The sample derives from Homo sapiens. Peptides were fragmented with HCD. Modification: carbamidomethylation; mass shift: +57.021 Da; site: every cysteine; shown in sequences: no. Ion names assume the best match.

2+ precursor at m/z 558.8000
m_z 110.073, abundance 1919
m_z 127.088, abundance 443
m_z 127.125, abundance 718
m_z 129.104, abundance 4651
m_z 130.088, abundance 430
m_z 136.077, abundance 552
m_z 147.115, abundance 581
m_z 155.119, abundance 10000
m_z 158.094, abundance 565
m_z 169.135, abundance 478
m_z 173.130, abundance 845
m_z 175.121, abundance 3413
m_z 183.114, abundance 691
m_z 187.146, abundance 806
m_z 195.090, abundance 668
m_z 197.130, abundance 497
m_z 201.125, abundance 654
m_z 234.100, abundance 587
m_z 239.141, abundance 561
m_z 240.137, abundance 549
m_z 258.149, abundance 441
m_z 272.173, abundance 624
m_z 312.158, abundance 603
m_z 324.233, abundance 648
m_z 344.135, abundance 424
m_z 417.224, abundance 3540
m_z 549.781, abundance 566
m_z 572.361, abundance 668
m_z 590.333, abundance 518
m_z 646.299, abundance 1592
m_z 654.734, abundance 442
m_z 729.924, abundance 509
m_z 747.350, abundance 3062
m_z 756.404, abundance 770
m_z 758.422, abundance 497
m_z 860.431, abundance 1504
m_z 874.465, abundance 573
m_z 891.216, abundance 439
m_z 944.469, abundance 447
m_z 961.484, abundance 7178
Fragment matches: 175.121 -> y1 +R | 747.350 -> y6 | 860.431 -> y7 +L | 961.484 -> y8 +T | 158.094 -> y1-17 | 944.469 -> y8-17 | 239.141 -> b2-18
Peptide matches:
1) [Acetyl]-LTLTVEENR: 0.65
2) KQPYDNPVR: 0.10